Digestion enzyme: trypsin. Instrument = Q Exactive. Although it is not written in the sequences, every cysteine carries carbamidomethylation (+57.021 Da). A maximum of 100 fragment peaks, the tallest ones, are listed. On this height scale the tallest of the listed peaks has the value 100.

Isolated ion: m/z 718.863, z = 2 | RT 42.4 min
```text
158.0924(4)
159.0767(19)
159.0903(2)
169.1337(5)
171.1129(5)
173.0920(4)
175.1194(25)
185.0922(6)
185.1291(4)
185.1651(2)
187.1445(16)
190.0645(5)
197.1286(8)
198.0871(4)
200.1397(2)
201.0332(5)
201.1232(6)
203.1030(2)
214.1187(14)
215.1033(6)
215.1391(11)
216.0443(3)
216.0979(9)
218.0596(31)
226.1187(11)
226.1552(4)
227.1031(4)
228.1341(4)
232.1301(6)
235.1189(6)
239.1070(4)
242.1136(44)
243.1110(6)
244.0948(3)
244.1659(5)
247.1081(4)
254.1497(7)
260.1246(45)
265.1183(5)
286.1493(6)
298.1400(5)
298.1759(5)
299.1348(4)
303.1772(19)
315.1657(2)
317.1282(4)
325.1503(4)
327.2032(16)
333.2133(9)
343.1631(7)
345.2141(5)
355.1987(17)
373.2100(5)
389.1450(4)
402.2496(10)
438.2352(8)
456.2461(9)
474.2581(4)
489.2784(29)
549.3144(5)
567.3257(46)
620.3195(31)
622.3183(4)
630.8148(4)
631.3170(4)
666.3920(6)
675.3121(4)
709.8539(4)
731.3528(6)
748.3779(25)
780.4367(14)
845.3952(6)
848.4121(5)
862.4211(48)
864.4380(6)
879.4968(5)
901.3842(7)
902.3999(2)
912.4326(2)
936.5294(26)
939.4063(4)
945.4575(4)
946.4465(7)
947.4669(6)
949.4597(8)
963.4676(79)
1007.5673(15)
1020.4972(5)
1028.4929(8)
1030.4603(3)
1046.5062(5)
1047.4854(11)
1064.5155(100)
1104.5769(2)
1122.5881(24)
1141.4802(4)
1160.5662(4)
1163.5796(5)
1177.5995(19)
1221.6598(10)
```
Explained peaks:
y1	175.1194
y2	303.1772
y3	402.2496
y4	489.2784
y5	620.3195
y6	748.3779
y7	862.4211
y8	963.4676
y9	1064.5155
y10	1177.5995
b2	159.0767
b3	260.1246
b4	373.2100
b5	474.2581
y1-NH3	158.0924
y2-NH3	286.1493
y6-NH3	731.3528
y7-NH3	845.3952
y8-H2O	945.4575
y8-NH3	946.4465
y9-H2O	1046.5062
y9-NH3	1047.4854
y10-NH3	1160.5662
y11-NH3++	631.3170
b3-H2O	242.1136
b4-H2O	355.1987
b5-H2O	456.2461
a3	232.1301
a4	345.2141
precursor-H2O++	709.8539
internal TT-H2O	185.0922
internal TL-CO	187.1445
internal TL-H2O	197.1286
internal TN-H2O	198.0871
internal VQ-CO	200.1397
internal TT	203.1030
internal TL	215.1391
internal TN	216.0979
internal VQ	228.1341
internal NQ	243.1110
internal SVQ	315.1657
Ranked matches:
- TGTLTTNQMSVQR (99%)
Modifications: none | Molecular formula: C57H101N19O22S | Calculated monoisotopic mass: 1435.7089 Da | Bonds covered: 11 of 12 | Residues the ladder does not order: T1-G2